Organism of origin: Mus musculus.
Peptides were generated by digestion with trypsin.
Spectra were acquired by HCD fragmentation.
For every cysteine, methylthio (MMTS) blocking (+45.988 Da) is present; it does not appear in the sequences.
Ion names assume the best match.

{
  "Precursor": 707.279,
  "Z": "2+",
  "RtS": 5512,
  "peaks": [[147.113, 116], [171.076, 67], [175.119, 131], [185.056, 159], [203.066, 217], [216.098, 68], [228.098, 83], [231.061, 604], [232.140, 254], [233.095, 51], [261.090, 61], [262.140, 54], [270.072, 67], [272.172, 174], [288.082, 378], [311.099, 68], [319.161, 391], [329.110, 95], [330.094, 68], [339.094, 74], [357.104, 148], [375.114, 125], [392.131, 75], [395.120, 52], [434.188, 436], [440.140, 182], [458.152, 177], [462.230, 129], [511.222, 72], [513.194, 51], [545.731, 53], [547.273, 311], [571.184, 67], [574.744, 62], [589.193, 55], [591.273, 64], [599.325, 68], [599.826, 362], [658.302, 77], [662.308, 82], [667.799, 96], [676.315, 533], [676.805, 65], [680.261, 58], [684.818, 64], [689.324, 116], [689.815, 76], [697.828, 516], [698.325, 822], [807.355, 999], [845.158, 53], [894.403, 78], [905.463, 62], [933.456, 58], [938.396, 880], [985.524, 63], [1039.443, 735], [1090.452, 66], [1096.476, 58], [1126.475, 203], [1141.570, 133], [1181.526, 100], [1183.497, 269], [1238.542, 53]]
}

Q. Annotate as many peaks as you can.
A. {"147.113": "y1", "203.066": "a2", "231.061": "b2", "233.095": "int(TM)", "261.090": "int(ME)", "262.140": "y2", "270.072": "b3-H2O", "288.082": "b3", "319.161": "y3", "357.104": "b4-H2O", "375.114": "b4", "392.131": "int(MME)", "434.188": "y4", "458.152": "b5-H2O", "511.222": "y9-H2O++", "547.273": "y5", "589.193": "b6-H2O", "658.302": "y6-H2O", "676.315": "y6", "807.355": "y7", "938.396": "y8", "1039.443": "y9", "1126.475": "y10", "1183.497": "y11"}

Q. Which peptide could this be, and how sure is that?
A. DDGSTMMEIDGDK (prob. 0.99)

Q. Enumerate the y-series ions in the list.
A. y1, y2, y3, y4, y5, y6, y7, y8, y9, y10 and y11.